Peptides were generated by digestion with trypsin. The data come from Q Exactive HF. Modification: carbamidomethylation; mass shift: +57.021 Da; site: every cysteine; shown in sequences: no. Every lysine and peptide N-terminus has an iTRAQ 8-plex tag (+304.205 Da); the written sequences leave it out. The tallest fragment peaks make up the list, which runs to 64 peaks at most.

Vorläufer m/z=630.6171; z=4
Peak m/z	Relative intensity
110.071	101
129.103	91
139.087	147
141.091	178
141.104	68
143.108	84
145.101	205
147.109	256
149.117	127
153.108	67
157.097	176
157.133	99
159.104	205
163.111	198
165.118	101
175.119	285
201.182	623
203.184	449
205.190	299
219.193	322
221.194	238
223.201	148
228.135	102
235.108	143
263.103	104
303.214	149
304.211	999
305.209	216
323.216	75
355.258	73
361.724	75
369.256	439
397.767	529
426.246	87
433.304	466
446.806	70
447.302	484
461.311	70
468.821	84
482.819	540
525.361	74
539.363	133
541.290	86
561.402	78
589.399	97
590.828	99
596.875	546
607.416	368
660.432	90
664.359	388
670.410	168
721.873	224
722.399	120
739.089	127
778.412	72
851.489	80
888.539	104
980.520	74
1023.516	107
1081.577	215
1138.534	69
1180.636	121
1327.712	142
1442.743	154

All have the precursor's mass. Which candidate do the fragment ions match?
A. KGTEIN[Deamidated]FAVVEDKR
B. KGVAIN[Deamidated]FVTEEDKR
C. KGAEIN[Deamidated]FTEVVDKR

Pick B, KGVAIN[Deamidated]FVTEEDKR.

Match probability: 0.99
Assigned peaks:
  175.119 y_1
  607.416 y_2
  304.211 y_2 2+
  361.724 y_3 2+
  851.489 y_4
  426.246 y_4 2+
  980.520 y_5
  1081.577 y_6
  541.290 y_6 2+
  1180.636 y_7
  590.828 y_7 2+
  1327.712 y_8
  664.359 y_8 2+
  1442.743 y_9
  721.873 y_9 2+
  778.412 y_10 2+
  369.256 b_1 2+
  397.767 b_2 2+
  447.302 b_3 2+
  482.819 b_4 2+
  539.363 b_5 2+
  596.875 b_6 2+
  670.410 b_7 2+
  129.103 internal-GV-CO
  157.097 internal-GV
  228.135 internal-GVA
  235.108 internal-N[Deamidated]F-CO
  263.103 internal-N[Deamidated]F
  305.209 cleaved tag